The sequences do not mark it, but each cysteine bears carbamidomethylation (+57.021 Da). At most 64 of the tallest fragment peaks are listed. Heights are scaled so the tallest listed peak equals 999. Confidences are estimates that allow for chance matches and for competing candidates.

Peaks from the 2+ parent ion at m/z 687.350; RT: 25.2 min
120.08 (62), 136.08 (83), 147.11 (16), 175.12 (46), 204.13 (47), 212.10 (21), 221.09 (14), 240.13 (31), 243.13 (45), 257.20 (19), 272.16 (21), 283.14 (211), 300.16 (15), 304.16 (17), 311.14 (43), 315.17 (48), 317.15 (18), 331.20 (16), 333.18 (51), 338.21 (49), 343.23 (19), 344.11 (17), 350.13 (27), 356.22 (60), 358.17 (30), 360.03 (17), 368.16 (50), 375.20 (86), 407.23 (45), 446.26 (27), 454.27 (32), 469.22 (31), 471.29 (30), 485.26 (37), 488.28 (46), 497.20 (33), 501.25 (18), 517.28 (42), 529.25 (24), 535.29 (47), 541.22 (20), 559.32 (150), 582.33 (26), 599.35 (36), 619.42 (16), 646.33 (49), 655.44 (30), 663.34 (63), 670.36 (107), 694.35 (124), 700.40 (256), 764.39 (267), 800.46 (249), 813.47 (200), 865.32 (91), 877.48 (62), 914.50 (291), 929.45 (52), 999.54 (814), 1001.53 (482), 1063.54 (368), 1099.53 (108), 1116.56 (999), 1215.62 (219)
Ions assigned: 175.12 (y1), 240.13 (b3-H2O), 304.16 (y2), 315.17 (int(SNI)), 358.17 (y3-NH3), 375.20 (y3), 488.28 (y4), 559.32 (y5), 670.36 (y6-NH3), 800.46 (y7), 914.50 (y8), 1001.53 (y9), 1099.53 (y10-NH3), 1116.56 (y10), 1215.62 (y11)
First choice: GTVDSNIQAIAER
Estimated confidence: good
Mods: none
Chemical formula: C56H96N18O22
Bonds covered: 10 of 12
Protein: Uncharacterized protein (CHLRE_02g087600v5, A0A2K3E133)
Position in protein: 967-979
Likely also present: FYGEITQQM(+15.99)LK/2 at m/z 687.34, with 147.11 (y1), 311.14 (b2), 368.16 (b3), 407.23 (y3), 497.20 (b4), 663.34 (y5), 764.39 (y6), 877.48 (y7), 1063.54 (y9)

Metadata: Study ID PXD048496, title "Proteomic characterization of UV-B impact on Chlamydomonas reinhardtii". The sample was prepared from Chlamydomonas reinhardtii. Experimental condition: material: cells, membrane-enriched pellet; treatment: UV-B; time: 16 h; medium: High Salt Medium. The peptides result from digestion with trypsin. MS used: Q Exactive HF.